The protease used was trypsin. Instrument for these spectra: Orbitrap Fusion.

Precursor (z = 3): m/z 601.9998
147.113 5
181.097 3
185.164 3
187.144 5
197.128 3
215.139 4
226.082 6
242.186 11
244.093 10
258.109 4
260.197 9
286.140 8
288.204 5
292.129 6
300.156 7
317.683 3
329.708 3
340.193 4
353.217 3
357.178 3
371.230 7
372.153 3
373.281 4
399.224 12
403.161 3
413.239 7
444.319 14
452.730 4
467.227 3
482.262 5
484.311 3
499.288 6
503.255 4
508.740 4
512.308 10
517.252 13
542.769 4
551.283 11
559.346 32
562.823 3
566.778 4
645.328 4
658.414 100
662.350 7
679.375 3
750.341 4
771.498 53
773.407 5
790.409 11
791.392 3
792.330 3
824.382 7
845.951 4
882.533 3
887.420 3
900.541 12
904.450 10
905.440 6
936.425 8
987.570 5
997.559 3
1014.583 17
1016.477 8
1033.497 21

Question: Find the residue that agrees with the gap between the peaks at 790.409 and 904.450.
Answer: The observed gap, 114.041, agrees with the residue mass of asparagine (N), 114.043.

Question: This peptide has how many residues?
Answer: 15 residues in total.

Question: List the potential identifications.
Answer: LKEQYQNEIVDALIK 0.99

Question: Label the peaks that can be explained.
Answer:
| m/z | ion |
|---|---|
| 147.11 | y1+ |
| 187.14 | y3++ |
| 226.08 | int(NE-H2O) |
| 242.19 | b2+ |
| 244.09 | int(NE) |
| 258.11 | int(EQ) |
| 260.20 | y2+ |
| 286.14 | int(VDA) |
| 292.13 | int(QY) |
| 300.16 | int(DAL) |
| 329.71 | y6++ |
| 353.22 | b3-H2O+ |
| 357.18 | int(NEI) |
| 371.23 | b3+ |
| 372.15 | int(QNE) |
| 373.28 | y3+ |
| 399.22 | int(IVDA) |
| 413.24 | int(DALI) |
| 444.32 | y4+ |
| 452.73 | b7++ |
| 482.26 | b4-NH3+ |
| 499.29 | b4+ |
| 508.74 | b8-NH3++ |
| 517.25 | b8++ |
| 559.35 | y5+ |
| 562.82 | y10-H2O++ |
| 645.33 | b5-NH3+ |
| 658.41 | y6+ |
| 662.35 | b5+ |
| 771.50 | y7+ |
| 790.41 | b6+ |
| 845.95 | y14++ |
| 882.53 | y8-H2O+ |
| 887.42 | b7-NH3+ |
| 900.54 | y8+ |
| 904.45 | b7+ |
| 997.56 | y9-NH3+ |
| 1014.58 | y9+ |
| 1016.48 | b8-NH3+ |
| 1033.50 | b8+ |

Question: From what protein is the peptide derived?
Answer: Large ribosomal subunit protein uL5 (rplE, C0CVH4, [Clostridium] asparagiforme), residues 4 to 18.

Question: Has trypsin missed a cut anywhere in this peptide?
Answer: 1 found, after K2.

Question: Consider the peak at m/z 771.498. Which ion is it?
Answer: It is y7+ at m/z 771.498: the last 7 residues (IVDALIK), charge 1+.